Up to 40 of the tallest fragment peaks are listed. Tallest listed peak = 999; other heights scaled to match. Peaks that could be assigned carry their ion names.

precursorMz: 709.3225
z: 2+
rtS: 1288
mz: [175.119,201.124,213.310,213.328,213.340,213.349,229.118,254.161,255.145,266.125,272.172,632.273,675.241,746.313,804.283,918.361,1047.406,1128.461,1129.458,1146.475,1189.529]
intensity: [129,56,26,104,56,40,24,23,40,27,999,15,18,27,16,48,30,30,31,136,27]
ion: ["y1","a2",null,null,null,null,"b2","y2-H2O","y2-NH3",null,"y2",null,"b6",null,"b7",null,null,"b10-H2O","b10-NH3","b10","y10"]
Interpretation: VEGDNC[+57.0215]EVKDPR
Confidence: 90%
Modified residues: carbamidomethylation on C6 | Elemental formula: C56H92N18O23S | Monoisotopic mass: 1416.6303 Da | Error: +0.1 ppm | Share of listed intensity explained: 80% | Backbone bonds with an ion: 5 of 11 | Source protein: Cation-independent mannose-6-phosphate receptor (IGF2R, P11717) | Taxon: Homo sapiens

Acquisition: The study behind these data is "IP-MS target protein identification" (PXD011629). Protease used: trypsin. Fragmentation = HCD.